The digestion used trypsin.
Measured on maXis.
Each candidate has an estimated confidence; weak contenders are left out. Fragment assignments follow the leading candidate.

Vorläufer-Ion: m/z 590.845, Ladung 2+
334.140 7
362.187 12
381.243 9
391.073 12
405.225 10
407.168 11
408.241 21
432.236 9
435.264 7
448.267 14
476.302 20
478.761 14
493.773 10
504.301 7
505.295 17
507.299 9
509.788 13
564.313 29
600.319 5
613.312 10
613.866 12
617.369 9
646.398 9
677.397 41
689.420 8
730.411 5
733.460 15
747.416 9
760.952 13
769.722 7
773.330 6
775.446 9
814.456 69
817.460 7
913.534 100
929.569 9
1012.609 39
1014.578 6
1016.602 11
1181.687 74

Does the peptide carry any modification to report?
None to report.

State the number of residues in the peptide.
10 residues.

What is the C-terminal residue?
Residue: arginine (R).

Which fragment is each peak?
435.264  y3
564.313  y4
677.397  y5
814.456  y6
913.534  y7
1012.609  y8
504.301  b5
617.369  b6
448.267  y7-H2O(2+)

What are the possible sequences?
PAVVHIELFR (confidence 99%)

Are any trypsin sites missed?
Zero missed sites.

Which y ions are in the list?
y3, y4, y5, y6, y7 and y8.